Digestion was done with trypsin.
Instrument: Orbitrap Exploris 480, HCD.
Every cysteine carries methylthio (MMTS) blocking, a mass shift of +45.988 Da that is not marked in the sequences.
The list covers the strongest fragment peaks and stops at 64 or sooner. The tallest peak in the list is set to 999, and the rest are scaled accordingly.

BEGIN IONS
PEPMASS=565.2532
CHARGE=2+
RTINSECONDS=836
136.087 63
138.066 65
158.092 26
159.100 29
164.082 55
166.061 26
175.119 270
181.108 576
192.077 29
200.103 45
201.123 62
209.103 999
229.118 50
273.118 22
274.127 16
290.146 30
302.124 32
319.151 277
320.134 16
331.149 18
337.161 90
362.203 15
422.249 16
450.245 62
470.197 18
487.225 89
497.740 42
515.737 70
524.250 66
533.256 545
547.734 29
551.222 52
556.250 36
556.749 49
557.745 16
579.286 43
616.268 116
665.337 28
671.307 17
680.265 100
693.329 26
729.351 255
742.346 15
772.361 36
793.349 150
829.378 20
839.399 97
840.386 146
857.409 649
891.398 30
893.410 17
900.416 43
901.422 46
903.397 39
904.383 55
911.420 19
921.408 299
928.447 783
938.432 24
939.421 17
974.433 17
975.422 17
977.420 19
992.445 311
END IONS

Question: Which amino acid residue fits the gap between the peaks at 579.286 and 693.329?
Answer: The residue matching the gap of 114.043 is asparagine (N), residue mass 114.043.

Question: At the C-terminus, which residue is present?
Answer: R (arginine).

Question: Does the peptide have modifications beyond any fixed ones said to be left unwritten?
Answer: Yes. To report: oxidation on M7.

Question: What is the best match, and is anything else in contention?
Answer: HAQLENM[+15.9949]DR
Reliability: confident, 99%

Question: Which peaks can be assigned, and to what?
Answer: 158.092 is y1-NH3, 175.119 is y1, 181.108 is a2, 200.103 is internal AQ, 209.103 is b2, 273.118 is y2-NH3, 290.146 is y2, 319.151 is b3-H2O, 320.134 is b3-NH3, 337.161 is b3, 422.249 is a4, 450.245 is b4, 487.225 is y4-CH4SO, 533.256 is prec-CH4SO^2+, 551.222 is y4, 556.250 is prec-H2O^2+, 556.749 is prec-H2O^2+ 13C, 579.286 is b5, 616.268 is y5-CH4SO, 665.337 is a6, 680.265 is y5, 693.329 is b6, 729.351 is y6-CH4SO, 793.349 is y6, 857.409 is y7-CH4SO, 891.398 is b8-CH4SO, 903.397 is y7-H2O, 904.383 is y7-NH3, 921.408 is y7, 928.447 is y8-CH4SO, 974.433 is y8-H2O, 975.422 is y8-NH3, 992.445 is y8

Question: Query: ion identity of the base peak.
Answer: Peak m/z 209.103 -> b2: the first 2 residues (HA), charge 1+.

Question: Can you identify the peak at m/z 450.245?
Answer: The signal at m/z 450.245 corresponds to b4, namely the first 4 residues (HAQL), charge 1+.